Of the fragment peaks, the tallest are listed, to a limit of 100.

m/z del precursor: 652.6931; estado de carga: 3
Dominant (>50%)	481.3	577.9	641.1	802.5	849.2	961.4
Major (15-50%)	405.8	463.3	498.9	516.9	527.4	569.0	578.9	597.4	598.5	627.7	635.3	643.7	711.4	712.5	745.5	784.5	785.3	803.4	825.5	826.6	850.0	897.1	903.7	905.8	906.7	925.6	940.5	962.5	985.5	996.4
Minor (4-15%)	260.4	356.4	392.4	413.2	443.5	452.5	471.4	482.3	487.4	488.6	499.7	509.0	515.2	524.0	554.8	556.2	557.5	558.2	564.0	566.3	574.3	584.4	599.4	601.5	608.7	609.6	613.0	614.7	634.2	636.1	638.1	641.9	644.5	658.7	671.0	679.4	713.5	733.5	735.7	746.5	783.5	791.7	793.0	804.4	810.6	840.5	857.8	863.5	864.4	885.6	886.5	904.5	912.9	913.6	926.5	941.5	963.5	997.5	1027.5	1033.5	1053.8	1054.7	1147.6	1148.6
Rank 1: IQDIEIIDLTGSGNNILK (near certain, 99%)
Calculated monoisotopic mass: 1955.0575 Da; Intensity explained: 41%; Measured neutral mass: 1955.057 Da
Fragment assignments:
y9^2: 452.5
y4: 487.4
y10^2: 509.0
b9^2: 527.4
y11^2: 566.3
b10-H2O^2: 569.0
b10^2: 577.9
y5-NH3: 584.4
b11-H2O^2: 597.4
b12-H2O^2: 641.1
y13^2: 679.4
y7: 745.5
y7+i: 746.5
b15-H2O^2: 783.5
y8-H2O: 784.5
y8: 802.5
y8+i: 803.4
b7: 825.5
b7+i: 826.6
b16^2: 849.2
y9-H2O: 885.6
y9-NH3: 886.5
y9: 903.7
y9+i: 904.5
b17^2: 905.8
b8: 940.5
b8+i: 941.5

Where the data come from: The study's record names Bathymodiolus thermophilus and Bathymodiolus azoricus. Sample details: material: gill tissue. Proteolysis was carried out with trypsin. Fragment m/z values are accurate only to about 0.5.